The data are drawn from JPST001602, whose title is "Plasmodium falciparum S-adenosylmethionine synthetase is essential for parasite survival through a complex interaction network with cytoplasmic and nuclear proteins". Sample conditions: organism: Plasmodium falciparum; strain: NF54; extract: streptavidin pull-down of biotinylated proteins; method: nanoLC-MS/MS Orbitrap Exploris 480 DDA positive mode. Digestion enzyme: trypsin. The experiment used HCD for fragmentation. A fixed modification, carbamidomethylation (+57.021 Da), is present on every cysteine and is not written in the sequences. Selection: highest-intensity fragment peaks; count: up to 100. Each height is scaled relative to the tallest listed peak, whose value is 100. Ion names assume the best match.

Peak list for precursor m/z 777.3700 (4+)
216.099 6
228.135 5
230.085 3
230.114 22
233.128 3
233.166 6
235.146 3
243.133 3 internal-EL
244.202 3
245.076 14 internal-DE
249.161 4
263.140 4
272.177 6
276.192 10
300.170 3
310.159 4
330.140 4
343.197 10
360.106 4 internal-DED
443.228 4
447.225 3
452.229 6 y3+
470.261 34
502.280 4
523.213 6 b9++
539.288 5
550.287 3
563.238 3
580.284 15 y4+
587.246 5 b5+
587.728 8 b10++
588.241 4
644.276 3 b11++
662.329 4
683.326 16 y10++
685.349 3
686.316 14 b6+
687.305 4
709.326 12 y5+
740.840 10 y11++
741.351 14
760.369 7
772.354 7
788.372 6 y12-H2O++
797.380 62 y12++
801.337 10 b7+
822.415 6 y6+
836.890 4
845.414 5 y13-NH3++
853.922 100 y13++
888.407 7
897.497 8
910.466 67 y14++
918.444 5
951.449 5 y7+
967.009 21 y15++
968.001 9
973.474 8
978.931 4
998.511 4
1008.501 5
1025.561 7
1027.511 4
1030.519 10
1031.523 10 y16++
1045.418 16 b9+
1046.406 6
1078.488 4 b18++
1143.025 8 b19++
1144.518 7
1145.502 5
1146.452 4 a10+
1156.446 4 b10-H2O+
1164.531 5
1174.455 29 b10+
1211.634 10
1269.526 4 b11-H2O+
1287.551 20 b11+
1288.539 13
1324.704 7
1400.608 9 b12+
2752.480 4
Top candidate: KNNDDVDEDELLIIDREEELEQNYR
How sure: 99%
Competing matches: none in contention
Elemental formula: C129H204N36O53
Theoretical neutral mass: 3105.4374 Da
Explained intensity: 61%
Cleavages seen: 15 of 24
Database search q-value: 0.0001
Measured neutral mass: 3105.451 Da